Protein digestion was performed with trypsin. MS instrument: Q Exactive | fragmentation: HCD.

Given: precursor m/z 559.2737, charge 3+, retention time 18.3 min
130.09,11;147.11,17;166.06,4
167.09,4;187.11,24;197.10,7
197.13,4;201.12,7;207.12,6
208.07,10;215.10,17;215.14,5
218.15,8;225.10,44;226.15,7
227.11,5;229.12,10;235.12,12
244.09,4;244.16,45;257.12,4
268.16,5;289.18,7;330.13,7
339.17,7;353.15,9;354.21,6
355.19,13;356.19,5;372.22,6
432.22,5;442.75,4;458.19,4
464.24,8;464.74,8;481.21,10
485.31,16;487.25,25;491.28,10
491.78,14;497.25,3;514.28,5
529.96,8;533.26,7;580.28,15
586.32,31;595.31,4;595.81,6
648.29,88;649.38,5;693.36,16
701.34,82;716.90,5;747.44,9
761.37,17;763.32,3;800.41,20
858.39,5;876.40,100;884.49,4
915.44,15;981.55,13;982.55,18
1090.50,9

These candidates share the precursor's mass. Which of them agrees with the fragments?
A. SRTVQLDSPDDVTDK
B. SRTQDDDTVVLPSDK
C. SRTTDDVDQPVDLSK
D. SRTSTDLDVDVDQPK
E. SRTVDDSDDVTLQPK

Option D.

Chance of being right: 99%
Peak labels: 147.11 (y(1)) | 244.16 (y(2)) | 372.22 (y(3)) | 487.25 (y(4)) | 586.32 (y(5)) | 701.34 (y(6)) | 800.41 (y(7)) | 915.44 (y(8)) | 432.22 (b(4)) | 533.26 (b(5)) | 648.29 (b(6)) | 761.37 (b(7)) | 876.40 (b(8)) | 1090.50 (b(10)) | 130.09 (y(1)-NH3) | 226.15 (y(2)-H2O) | 354.21 (y(3)-H2O) | 355.19 (y(3)-NH3) | 227.11 (b(2)-NH3) | 858.39 (b(8)-H2O) | 187.11 (DV-CO internal) | 201.12 (DL-CO internal) | 215.10 (DV internal) | 229.12 (DL internal) | 244.09 (DQ internal) | 330.13 (DVD internal) | 458.19 (DVDQ internal)